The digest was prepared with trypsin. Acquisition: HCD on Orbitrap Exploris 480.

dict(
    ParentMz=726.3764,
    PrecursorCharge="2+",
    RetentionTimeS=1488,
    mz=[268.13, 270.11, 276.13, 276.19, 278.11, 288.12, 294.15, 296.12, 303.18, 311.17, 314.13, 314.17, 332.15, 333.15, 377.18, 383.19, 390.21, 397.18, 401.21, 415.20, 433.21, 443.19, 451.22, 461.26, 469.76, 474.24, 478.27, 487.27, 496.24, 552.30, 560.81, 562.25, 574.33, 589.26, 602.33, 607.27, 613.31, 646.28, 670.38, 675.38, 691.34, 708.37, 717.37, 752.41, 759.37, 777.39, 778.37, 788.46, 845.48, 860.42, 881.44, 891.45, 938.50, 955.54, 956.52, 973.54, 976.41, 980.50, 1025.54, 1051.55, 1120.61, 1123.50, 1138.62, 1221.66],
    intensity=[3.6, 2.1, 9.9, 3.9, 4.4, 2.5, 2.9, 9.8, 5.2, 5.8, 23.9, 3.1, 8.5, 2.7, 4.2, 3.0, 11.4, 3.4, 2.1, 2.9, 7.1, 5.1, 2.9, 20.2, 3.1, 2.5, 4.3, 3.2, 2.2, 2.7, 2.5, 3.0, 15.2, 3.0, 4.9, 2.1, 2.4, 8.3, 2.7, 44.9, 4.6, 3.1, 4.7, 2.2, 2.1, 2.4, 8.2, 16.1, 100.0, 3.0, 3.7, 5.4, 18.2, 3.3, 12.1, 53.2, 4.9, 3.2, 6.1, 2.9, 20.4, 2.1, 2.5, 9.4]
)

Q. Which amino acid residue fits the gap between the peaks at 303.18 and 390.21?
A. The separation is 87.03, consistent with serine (S) at residue mass 87.03.

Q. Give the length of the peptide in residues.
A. Its length is 14 residues.

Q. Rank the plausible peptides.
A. ETTFQGLTIASGAR (prob. 99%)

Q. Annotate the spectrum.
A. 303.18: y3; 390.21: y4; 574.33: y6; 675.38: y7; 788.46: y8; 845.48: y9; 973.54: y10; 487.27: y10^2+; 1120.61: y11; 560.81: y11^2+; 1221.66: y12; 332.15: b3; 607.27: b5; 955.54: y10-H2O; 956.52: y10-NH3; 478.27: y10-H2O^2+; 552.30: y11-NH3^2+; 602.33: y12-H2O^2+; 314.13: b3-H2O; 589.26: b5-H2O; 646.28: b6-H2O; 759.37: b7-H2O; 860.42: b8-H2O; 717.37: parent-H2O^2+; 276.13: int. FQ; 333.15: int. FQG; 377.18: int. TFQ